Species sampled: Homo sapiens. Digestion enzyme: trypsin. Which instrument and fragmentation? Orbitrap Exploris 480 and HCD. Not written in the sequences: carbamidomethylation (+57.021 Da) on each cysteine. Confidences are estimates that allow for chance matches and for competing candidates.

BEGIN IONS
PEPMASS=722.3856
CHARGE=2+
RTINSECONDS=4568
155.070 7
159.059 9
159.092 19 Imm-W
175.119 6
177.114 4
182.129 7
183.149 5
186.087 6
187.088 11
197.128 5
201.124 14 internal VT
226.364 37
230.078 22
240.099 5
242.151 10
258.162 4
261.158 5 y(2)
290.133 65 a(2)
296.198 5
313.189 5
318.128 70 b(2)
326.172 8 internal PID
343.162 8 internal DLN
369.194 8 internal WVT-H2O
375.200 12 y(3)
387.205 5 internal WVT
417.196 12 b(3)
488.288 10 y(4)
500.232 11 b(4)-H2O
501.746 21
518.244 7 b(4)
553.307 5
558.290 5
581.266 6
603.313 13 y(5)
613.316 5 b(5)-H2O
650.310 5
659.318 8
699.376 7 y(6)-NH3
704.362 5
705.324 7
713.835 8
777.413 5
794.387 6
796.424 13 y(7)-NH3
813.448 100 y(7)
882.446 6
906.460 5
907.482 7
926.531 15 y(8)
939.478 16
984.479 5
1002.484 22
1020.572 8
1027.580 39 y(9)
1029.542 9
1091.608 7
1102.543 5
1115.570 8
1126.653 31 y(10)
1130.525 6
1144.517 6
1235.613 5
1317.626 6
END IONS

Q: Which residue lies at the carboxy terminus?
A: K = lysine.

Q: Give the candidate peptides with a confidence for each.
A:
  MWVTLPIDLNNK [secure]

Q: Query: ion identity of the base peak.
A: Assignment for m/z 813.448: y(7), i.e. the last 7 residues (PIDLNNK), charge 1+.

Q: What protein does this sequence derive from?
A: Calcium-binding and coiled-coil domain-containing protein 2 (CALCOCO2, Q13137), residues 73 to 84.

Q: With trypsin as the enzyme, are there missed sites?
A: Missed cleavages: none.

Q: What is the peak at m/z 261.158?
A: m/z 261.158 is due to y(2), that is, the last 2 residues (NK), charge 1+.